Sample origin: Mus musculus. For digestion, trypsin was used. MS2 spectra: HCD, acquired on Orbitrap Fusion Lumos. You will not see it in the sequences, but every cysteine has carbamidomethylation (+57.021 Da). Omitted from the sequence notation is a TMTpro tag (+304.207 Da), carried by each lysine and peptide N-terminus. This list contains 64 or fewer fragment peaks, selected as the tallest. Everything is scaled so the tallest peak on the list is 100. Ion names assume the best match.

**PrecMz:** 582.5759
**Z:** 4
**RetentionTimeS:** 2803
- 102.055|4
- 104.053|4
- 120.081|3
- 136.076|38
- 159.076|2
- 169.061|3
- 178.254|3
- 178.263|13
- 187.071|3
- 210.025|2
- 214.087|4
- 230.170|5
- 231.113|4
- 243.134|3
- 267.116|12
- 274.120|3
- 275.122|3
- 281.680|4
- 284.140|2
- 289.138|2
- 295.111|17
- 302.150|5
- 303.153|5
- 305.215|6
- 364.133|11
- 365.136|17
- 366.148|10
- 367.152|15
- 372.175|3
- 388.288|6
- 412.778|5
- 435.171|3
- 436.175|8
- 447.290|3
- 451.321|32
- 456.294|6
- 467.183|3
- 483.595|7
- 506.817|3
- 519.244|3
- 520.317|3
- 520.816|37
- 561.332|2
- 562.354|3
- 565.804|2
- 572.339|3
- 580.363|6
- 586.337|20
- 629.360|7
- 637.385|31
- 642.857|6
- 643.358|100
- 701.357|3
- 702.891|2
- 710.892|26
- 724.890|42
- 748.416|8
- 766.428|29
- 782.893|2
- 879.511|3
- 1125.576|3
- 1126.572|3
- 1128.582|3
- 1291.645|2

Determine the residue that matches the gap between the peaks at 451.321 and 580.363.
A residue mass of 129.043, that of glutamate (E), matches the observed gap of 129.042.

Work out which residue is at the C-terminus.
The residue is lysine (K).

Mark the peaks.
451.321 y1 +K, 580.363 y2 +E, 637.385 y3 +G, 766.428 y4 +E, 879.511 y5 +I, 412.778 b2++ +SK, 456.294 b3++ +S, 520.816 b4++ +E, 586.337 b5++ +M, 643.358 b6++ +N, 724.890 b7++ +Y, 562.354 y2-H2O, 281.680 y2-H2O++, 748.416 y4-H2O, 447.290 b3-H2O++, 159.076 internal-EG-CO, 169.061 internal-EG-H2O, 187.071 internal-EG, 243.134 internal-IE, 102.055 immonium E, 104.053 immonium M, 136.076 immonium Y, 305.215 whole tag

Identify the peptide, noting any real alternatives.
* SKSEMNYIEGEK (almost certain)

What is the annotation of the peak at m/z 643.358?
Assignment for m/z 643.358: b6++, i.e. the first 6 residues (SKSEMN), charge 2+.

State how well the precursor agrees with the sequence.
From the calculated m/z, 582.5738, an error of +3.6 ppm follows.

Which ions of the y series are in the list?
y1, y2, y3, y4 and y5.